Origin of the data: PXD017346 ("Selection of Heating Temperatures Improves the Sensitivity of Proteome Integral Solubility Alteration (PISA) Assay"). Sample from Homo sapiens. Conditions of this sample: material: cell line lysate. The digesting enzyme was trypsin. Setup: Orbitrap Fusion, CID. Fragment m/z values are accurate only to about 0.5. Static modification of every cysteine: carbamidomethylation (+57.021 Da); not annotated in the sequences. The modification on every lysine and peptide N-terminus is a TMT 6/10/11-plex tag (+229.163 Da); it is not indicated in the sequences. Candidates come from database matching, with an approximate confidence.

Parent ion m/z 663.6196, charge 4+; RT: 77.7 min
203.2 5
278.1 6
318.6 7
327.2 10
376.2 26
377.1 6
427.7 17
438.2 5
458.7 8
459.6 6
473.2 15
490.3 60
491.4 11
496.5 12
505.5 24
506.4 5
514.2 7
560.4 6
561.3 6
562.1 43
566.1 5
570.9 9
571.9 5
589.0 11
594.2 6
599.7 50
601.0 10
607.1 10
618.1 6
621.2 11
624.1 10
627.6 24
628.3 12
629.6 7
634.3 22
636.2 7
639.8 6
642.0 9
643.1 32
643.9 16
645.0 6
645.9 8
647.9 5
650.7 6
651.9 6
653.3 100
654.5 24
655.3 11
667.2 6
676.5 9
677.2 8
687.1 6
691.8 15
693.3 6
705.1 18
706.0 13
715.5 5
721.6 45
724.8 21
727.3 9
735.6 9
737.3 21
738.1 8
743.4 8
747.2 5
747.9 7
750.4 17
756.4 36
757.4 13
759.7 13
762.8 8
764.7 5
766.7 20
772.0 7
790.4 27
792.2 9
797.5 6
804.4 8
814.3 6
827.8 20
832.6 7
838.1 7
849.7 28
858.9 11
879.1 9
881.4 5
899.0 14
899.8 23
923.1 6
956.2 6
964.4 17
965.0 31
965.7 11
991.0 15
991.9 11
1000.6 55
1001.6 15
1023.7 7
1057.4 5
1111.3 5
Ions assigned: y3^2+ = 327.2, y1 = 376.2, y1 iso1 = 377.1, y2-NH3 = 473.2, y2 = 490.3, y2 iso1 = 491.4, b8^2+ = 570.9, b9^2+ = 627.6, y3 = 653.3, y3 iso1 = 654.5, b11^2+ = 735.6, y11^2+ = 756.4, b12^2+ = 792.2, b13^2+ = 849.7, b14^2+ = 899.0, b15^2+ = 965.0, b16-H2O^2+ = 991.0
Proposed peptides:
- HYLPLSSILDTLDVMAYNK (prob. 99%)
Mods: only the fixed ones
Chemical formula: C116[13C]8H197N25[15N]2O34S
Bond coverage: 10 of 18
Taxon: Homo sapiens